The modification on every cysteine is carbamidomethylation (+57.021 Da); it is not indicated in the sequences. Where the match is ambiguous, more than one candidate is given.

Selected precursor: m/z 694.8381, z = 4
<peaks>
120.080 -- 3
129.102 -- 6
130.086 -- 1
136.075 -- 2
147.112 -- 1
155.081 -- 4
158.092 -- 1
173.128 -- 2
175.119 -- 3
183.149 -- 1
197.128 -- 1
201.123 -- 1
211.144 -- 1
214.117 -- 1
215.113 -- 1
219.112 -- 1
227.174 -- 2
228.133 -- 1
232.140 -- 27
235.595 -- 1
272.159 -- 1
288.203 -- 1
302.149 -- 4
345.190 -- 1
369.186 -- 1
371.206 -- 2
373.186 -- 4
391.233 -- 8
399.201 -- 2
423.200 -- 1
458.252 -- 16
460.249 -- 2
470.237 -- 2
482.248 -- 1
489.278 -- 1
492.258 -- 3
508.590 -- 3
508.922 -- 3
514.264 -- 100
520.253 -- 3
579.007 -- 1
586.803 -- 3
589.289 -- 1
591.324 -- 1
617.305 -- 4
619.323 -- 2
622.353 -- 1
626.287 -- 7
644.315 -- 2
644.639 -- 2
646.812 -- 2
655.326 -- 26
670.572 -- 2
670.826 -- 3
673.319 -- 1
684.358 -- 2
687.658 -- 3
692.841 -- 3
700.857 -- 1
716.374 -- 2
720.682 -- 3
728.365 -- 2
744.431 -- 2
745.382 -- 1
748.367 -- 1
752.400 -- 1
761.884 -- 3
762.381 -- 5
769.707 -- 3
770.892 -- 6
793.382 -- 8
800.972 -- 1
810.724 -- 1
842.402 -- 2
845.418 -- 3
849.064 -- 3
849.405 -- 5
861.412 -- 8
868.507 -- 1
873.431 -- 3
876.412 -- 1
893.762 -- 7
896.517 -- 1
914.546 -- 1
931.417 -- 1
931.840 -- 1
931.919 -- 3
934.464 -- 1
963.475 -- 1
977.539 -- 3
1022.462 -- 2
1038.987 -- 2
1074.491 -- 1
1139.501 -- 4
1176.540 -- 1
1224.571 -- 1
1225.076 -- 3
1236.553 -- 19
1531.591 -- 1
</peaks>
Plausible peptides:
#1 PPGFAFVEFEDPRDAADAVRELDGR (0.99)
PTMs: none
Chemical formula: C123H182N34O40
Monoisotopic mass: 2775.3253 Da
Intensity explained: 70%
Protein: Serine/arginine-rich splicing factor 3 (SRSF3, P84103)
Location: 45-69
Species: Homo sapiens
Order not shown by the fragments: F9-D11, P12-R13, A15-D17, A18-R20
Peaks accounted for: 514.264 = y14+++; 232.140 = y2+; 1236.553 = b11+; 458.252 = y8++; 861.412 = y23+++; 793.382 = y21+++; 626.287 = internal PRDAAD; 893.762 = y24+++; 770.892 = y14++; 762.381 = y14-NH3++; 849.405 = b23+++ isotope; 155.081 = internal PG; 302.149 = internal PGF; 617.305 = b6+; 373.186 = internal PGFA; 586.803 = y11++; 670.826 = y24++++ isotope; 175.119 = y1+; 761.884 = y14-H2O++; 687.658 = y18+++; 769.707 = y20+++; 845.418 = b8+; 720.682 = y19+++; 120.080 = imm(F); 520.253 = internal PGFAF; 849.064 = b23+++; 716.374 = b7+; 399.201 = b4+; 470.237 = b5+; 644.315 = y12++; 619.323 = internal PGFAFV; 644.639 = y17+++; 842.402 = y22+++; 371.206 = a4+; 460.249 = y4+; 728.365 = y6-NH3+; 1022.462 = y18-NH3++; 670.572 = y24++++; 423.200 = internal GFAF; 219.112 = internal FA; 810.724 = b22+++; 369.186 = internal DPR; 215.113 = y2-NH3+; 931.417 = b17++; 158.092 = y1-NH3+; 589.289 = y5+

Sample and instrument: Organism: Homo sapiens. The sample: clinical group: histologically normal; time: fetal; material: testis; extract: basic reversed-phase peptide fractionation; method: basic reversed-phase fractionation, LTQ Orbitrap Elite; fraction: 04. How were the ions fragmented? By HCD.